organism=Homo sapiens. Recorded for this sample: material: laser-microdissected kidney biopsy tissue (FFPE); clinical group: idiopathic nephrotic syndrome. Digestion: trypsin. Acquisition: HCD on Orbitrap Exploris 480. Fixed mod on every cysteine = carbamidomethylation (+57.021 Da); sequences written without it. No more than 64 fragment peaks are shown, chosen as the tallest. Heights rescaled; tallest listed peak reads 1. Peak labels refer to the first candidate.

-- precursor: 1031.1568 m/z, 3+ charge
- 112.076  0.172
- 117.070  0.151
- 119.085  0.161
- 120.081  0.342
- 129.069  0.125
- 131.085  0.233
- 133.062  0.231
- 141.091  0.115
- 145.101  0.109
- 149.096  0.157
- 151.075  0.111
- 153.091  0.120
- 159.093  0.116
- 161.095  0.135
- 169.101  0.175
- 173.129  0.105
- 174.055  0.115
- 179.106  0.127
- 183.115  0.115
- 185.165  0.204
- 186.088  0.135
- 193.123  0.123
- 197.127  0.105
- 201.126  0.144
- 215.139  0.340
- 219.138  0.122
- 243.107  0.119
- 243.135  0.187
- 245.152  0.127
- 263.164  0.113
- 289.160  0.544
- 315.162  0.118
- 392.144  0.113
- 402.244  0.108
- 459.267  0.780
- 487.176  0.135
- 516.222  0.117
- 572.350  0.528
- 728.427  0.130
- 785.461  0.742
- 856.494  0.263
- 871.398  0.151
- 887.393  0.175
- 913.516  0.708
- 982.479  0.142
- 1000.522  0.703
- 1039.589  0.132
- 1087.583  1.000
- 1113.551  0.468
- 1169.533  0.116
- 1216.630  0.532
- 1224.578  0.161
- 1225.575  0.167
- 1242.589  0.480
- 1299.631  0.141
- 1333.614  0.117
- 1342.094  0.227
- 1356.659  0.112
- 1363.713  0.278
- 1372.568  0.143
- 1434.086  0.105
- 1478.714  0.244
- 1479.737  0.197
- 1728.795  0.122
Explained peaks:
289.160	y3 +GGR
402.244	y4 +L
459.267	y5 +G
572.350	y6 +I
728.427	y7 +K(fo)
785.461	y8 +G
856.494	y9 +A
913.516	y10 +G
1087.583	y12 +SS
1216.630	y13 +E
1363.713	y14 +F
1478.714	y15 +D
243.135	b2 +EI
887.393	b7
1113.551	b9 +LL
1242.589	b10 +E
1299.631	b11 +G
1356.659	b12 +G
1728.795	b15 +QED
982.479	b8-18
1224.578	b10-18
1225.575	b10-17
215.139	a2
186.088	int GQ
243.107	int GGQ
392.144	int EDF
516.222	int TYHN
120.081	immonium F
Leading candidate: EIETYHNLLEGGQEDFESSGAGK(fo)IGLGGR
ID confidence: 0.90
Modifications: formylation on K23
Molecular formula: C132H203N37O49
Theoretical neutral mass: 3090.4530 Da
Error: -1.4 ppm
Share of listed intensity explained: 62%
Bonds covered: 18 of 28
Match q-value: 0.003
Observed mass: 3090.449 Da
Residues whose order the peaks leave open: E1-I2, E3-N7, Q13-E14, G27-R29